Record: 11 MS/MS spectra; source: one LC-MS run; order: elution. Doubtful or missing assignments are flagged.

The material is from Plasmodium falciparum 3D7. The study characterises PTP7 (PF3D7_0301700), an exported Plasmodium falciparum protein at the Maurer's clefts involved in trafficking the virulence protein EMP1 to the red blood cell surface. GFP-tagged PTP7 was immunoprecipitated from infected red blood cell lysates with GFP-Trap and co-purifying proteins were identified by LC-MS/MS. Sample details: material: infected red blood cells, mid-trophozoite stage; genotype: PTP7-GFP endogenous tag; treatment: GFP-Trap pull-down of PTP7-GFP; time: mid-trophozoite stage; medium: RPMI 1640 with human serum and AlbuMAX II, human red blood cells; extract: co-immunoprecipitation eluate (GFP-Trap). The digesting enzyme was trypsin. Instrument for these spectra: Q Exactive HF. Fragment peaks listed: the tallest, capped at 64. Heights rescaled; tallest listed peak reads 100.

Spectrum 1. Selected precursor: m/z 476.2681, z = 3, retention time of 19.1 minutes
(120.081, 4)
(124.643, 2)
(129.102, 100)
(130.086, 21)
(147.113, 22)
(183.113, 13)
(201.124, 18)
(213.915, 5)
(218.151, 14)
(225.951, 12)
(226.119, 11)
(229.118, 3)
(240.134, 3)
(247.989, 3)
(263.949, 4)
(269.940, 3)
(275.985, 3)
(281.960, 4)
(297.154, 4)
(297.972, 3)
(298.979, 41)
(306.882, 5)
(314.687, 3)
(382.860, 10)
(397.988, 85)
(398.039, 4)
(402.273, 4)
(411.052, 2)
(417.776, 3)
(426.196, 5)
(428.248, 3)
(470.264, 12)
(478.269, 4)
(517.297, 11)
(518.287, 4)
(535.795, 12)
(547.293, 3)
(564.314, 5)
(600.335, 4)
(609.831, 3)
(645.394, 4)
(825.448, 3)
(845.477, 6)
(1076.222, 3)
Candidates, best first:
1. EVKPQAEKDALAK (99%)
Formula: C62H107N17O21
Theoretical neutral mass: 1425.7827 Da
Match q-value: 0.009
Assignments:
y1	147.113
y2	218.151
y4	402.273
y5	517.297
y6	645.394
y8	845.477
y10(2+)	535.795
b2	229.118
y1-H2O	129.102
y1-NH3	130.086
y6-NH3(2+)	314.687
y9-H2O(2+)	478.269
b5-H2O	564.314
a2	201.124
p-H2O(3+)	470.264
PQA internal	297.154
PQAE internal	426.196
KDAL internal	428.248

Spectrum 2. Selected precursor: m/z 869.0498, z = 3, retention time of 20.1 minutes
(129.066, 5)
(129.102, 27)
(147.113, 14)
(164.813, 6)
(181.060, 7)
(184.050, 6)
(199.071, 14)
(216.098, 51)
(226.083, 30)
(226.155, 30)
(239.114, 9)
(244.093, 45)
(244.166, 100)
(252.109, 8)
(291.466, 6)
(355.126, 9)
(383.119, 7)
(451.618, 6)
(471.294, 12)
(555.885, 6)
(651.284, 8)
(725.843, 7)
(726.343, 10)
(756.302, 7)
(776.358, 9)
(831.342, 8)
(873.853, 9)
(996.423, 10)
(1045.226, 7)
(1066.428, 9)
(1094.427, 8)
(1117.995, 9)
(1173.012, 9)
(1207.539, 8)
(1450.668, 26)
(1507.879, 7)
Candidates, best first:
1. NEQDTNNTHTPNHDEYSHNLPK (90%)
Formula: C107H157N35O42
Theoretical neutral mass: 2604.1225 Da
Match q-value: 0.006
Assignments:
y1	147.113
y2	244.166
y4	471.294
y12	1450.668
y12(2+)	725.843
y13(2+)	776.358
b2	244.093
y1-H2O	129.102
y2-H2O	226.155
y20-NH3(2+)	1173.012
b2-H2O	226.083
b3-NH3	355.126
a2	216.098
TH internal	239.114
NH internal	252.109
y12(2+) isotope	726.343

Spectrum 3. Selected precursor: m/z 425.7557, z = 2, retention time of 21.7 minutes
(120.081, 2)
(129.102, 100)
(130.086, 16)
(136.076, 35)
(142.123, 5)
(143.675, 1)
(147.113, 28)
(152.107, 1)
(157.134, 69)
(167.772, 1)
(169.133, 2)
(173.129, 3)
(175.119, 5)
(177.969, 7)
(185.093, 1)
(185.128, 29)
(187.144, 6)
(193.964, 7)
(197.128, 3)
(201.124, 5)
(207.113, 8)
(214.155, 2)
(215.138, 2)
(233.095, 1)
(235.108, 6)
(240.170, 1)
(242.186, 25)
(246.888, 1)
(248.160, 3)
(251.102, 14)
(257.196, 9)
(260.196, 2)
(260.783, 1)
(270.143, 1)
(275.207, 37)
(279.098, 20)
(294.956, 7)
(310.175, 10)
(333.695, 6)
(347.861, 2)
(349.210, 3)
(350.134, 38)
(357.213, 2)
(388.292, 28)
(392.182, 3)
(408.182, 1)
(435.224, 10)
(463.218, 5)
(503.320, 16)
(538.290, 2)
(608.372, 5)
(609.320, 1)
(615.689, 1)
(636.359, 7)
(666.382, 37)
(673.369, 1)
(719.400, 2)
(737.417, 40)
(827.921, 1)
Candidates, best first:
1. LAYDIKK (98%)
Formula: C40H67N9O11
Theoretical neutral mass: 849.4960 Da
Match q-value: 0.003
Assignments:
y1	147.113
y2	275.207
y3	388.292
y4	503.320
y5	666.382
y5(2+)	333.695
y6	737.417
b2	185.128
b4	463.218
y1-H2O	129.102
y1-NH3	130.086
y2-H2O	257.196
a2	157.134
a4	435.224
AY-CO internal	207.113
AY internal	235.108
IK internal	242.186
YD-CO internal	251.102
YD internal	279.098
AYD internal	350.134
DIK internal	357.213
YDI internal	392.182
imm Y	136.076

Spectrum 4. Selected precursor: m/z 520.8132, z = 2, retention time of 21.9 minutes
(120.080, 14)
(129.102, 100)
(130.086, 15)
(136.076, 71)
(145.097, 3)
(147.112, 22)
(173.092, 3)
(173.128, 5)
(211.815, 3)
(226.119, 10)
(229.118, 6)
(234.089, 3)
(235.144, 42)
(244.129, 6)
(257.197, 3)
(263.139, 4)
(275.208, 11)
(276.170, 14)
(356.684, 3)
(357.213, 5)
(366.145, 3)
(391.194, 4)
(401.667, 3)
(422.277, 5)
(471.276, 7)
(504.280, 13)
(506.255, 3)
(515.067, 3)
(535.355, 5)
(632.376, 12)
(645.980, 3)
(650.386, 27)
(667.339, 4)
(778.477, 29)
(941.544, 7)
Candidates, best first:
1. VYKDLFKK (98%)
Formula: C51H81N11O12
Theoretical neutral mass: 1039.6066 Da
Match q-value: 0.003
Assignments:
y1	147.112
y2	275.208
y3	422.277
y4	535.355
y5	650.386
y6	778.477
y7	941.544
y7(2+)	471.276
b2	263.139
b4	506.255
y1-H2O	129.102
y1-NH3	130.086
y2-H2O	257.197
y5-H2O	632.376
a2	235.144
DL internal	229.118
KD internal	244.129
FK internal	276.170
KDL internal	357.213
KDLF internal	504.280
imm F	120.080
imm Y	136.076

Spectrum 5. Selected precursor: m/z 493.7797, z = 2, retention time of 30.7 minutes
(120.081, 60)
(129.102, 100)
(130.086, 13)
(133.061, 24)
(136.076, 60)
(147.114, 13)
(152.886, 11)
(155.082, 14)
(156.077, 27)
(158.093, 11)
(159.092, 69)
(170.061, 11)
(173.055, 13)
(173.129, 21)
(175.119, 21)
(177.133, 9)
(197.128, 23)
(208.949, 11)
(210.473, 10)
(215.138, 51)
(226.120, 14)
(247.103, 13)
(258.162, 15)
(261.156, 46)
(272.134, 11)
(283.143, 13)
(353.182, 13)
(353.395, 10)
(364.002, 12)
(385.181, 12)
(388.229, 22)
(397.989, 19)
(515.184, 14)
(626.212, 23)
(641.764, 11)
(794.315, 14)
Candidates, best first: no reliable match

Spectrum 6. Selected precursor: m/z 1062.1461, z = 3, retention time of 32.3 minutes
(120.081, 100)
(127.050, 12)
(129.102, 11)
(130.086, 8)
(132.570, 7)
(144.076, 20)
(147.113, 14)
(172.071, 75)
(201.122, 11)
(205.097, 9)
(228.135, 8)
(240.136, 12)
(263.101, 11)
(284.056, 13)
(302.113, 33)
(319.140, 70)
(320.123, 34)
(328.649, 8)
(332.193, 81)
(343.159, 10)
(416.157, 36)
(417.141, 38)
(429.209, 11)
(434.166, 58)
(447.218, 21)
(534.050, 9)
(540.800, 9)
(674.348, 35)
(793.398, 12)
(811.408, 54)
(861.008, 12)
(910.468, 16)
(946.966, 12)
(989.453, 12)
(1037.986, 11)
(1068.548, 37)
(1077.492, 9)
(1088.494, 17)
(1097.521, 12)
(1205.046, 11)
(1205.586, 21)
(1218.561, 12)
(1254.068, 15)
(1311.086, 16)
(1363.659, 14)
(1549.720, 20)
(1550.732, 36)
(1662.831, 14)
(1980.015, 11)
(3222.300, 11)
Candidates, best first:
1. NGFDLNDDTTNSNNLGEGTHSAVHNLDGQK (99%)
Formula: C129H198N42O53
Theoretical neutral mass: 3183.4089 Da
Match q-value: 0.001
Assignments:
y1	147.113
y3	332.193
y4	447.218
y6	674.348
y7	811.408
y8	910.468
y10	1068.548
y11	1205.586
y13	1363.659
y15	1549.720
y16	1662.831
y19(2+)	989.453
y23(2+)	1205.046
b2	172.071
b3	319.140
b4	434.166
y1-H2O	129.102
y1-NH3	130.086
y4-H2O	429.209
y7-H2O	793.398
y20-NH3(2+)	1037.986
y21-NH3(2+)	1088.494
y24-NH3(2+)	1254.068
y25-NH3(2+)	1311.086
b3-NH3	302.113
b4-H2O	416.157
b4-NH3	417.141
a2	144.076
GF internal	205.097
LN internal	228.135
FD internal	263.101
GFD internal	320.123
DLN internal	343.159
imm F	120.081
y15 isotope	1550.732

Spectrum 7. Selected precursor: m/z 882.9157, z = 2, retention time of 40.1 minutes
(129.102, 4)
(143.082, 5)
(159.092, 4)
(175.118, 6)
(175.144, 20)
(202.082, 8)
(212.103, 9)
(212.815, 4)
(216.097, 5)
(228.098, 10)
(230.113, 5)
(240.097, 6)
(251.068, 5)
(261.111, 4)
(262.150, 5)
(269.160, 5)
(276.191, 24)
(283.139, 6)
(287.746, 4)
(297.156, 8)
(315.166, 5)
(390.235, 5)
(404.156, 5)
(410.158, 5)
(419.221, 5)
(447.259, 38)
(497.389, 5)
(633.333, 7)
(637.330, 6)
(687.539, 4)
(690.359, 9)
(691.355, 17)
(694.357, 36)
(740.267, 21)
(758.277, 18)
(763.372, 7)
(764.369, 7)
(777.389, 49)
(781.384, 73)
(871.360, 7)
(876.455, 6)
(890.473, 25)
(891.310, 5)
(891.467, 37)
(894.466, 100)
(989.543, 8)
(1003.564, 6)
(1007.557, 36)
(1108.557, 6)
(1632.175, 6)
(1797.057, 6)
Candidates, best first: no confident match

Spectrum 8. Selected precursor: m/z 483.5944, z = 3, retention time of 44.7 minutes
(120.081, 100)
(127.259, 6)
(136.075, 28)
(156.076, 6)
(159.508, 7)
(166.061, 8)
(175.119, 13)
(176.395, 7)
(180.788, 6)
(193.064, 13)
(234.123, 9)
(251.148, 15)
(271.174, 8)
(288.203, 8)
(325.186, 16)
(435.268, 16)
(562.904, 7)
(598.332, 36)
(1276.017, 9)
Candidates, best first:
1. IHPLNFEYFLR (95%)
Formula: C71H101N17O16
Theoretical neutral mass: 1447.7612 Da
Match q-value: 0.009
Assignments:
y1	175.119
y2	288.203
y3	435.268
y4	598.332
b2	251.148
y2-NH3	271.174
PLN internal	325.186
imm F	120.081
imm Y	136.075

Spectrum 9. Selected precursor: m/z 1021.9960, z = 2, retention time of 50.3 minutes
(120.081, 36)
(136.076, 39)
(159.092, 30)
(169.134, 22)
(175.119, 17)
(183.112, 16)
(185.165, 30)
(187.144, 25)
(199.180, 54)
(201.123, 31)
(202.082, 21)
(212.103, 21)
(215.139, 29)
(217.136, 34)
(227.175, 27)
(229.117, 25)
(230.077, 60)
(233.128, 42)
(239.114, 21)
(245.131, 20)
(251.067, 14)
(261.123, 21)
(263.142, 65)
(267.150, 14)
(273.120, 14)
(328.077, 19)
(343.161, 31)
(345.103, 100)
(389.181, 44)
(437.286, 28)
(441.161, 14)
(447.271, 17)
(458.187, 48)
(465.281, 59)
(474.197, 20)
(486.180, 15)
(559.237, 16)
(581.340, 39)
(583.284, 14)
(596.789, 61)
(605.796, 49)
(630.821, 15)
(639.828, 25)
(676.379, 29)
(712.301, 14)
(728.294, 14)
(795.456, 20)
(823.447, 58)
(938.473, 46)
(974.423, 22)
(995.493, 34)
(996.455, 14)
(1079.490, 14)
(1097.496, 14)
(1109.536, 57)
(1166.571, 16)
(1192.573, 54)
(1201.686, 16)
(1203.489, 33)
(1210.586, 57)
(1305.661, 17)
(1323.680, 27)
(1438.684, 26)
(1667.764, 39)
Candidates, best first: no confident match

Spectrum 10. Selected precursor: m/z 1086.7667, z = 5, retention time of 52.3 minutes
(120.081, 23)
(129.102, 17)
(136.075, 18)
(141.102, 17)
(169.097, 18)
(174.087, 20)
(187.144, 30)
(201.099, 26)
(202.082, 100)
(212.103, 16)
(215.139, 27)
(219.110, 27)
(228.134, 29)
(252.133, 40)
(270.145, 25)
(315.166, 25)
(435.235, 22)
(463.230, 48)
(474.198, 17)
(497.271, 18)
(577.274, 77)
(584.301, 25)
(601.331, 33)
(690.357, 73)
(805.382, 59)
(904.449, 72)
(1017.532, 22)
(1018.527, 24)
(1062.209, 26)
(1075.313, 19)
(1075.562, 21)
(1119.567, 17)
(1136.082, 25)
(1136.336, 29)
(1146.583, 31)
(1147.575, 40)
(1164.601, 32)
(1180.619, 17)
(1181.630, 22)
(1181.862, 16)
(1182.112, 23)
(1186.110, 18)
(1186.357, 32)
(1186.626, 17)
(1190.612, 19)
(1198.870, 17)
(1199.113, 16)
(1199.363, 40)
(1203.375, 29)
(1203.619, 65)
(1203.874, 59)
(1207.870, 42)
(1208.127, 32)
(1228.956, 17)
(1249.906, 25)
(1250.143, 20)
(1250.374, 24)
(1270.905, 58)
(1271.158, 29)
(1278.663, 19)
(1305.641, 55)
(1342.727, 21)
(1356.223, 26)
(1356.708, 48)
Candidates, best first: no reliable match

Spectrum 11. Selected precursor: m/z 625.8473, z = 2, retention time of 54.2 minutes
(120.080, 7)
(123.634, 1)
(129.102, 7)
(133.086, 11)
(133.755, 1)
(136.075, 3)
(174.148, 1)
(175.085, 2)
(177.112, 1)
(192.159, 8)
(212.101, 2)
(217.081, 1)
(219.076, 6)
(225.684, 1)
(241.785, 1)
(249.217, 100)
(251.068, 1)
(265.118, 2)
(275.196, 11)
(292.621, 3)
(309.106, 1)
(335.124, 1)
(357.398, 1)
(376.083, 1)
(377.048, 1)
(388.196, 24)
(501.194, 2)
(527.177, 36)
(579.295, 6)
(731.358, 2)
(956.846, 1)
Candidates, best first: no confident match